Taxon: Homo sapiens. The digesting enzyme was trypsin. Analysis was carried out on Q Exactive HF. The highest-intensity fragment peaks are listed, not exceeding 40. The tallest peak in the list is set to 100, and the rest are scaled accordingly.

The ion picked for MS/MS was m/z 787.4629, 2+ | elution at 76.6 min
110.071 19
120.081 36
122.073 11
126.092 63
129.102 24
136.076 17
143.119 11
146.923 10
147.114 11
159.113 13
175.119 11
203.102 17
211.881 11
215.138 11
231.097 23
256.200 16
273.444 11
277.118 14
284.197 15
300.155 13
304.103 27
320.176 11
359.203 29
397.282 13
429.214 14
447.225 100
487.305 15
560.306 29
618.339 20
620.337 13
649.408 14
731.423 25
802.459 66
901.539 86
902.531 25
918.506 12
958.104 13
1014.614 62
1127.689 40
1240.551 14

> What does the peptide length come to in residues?
A total of 13 residues.

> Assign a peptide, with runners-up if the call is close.
FEK(ac)LIVALMKPSR [99%]

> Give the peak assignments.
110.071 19 unknown
120.081 36 imm(F)
122.073 11 unknown
126.092 63 imm(K(ac)-NH3)
129.102 24 unknown
136.076 17 unknown
143.119 11 imm(K(ac))
146.923 10 unknown
147.114 11 unknown
159.113 13 unknown
175.119 11 y1+
203.102 17 unknown
211.881 11 unknown
215.138 11 unknown
231.097 23 unknown
256.200 16 int(K(ac)L-CO)
273.444 11 unknown
277.118 14 b2+
284.197 15 int(K(ac)L)
300.155 13 int(EK(ac))
304.103 27 unknown
320.176 11 unknown
359.203 29 y3+
397.282 13 int(K(ac)LI)
429.214 14 b3-H2O+
447.225 100 b3+
487.305 15 y4+
560.306 29 b4+
618.339 20 y5+
620.337 13 unknown
649.408 14 y11++
731.423 25 y6+
802.459 66 y7+
901.539 86 y8+
902.531 25 unknown
918.506 12 unknown
958.104 13 unknown
1014.614 62 y9+
1127.689 40 y10+
1240.551 14 unknown